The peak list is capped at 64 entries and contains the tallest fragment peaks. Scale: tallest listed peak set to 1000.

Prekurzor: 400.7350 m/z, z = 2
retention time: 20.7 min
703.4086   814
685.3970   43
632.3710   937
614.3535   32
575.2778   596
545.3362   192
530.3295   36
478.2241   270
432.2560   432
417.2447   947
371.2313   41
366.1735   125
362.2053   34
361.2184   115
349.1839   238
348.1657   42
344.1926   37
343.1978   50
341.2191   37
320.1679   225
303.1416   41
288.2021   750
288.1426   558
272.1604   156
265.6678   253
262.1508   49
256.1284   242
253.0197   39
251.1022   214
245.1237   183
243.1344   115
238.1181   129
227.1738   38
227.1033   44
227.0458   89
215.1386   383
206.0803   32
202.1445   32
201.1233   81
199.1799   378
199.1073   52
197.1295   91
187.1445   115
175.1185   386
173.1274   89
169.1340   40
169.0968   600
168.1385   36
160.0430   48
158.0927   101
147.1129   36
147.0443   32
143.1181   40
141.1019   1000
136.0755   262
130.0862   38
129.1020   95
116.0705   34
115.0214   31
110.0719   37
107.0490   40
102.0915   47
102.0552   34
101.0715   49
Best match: PASIAVSR (99%)
Modified residues: none; Elemental formula: C34H61N11O11; Calculated monoisotopic mass: 799.4552 Da; Precursor mass error: +0.3 ppm; Intensity explained: 46%; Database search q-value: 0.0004; Specificity: one end was not made by the enzyme; Stretches of unproven order: none
Peak assignments:
175.1185 y(1)
262.1508 y(2)
361.2184 y(3)
432.2560 y(4)
545.3362 y(5)
632.3710 y(6)
703.4086 y(7)
169.0968 b(2)
256.1284 b(3)
158.0927 y(1)-NH3
245.1237 y(2)-NH3
344.1926 y(3)-NH3
685.3970 y(7)-H2O
238.1181 b(3)-H2O
141.1019 a(2)
173.1274 int SI-CO
201.1233 int SI
272.1604 int ASI
343.1978 int ASIA

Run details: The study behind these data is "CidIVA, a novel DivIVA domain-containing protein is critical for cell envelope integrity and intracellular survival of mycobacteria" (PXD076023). Sample conditions: organism: Mycobacterium smegmatis; material: cell lysate immunoprecipitate; treatment: anti-FLAG pull-down; time: 12 h growth. Protease for the digest: trypsin. Which instrument and fragmentation? orbitrap and HCD.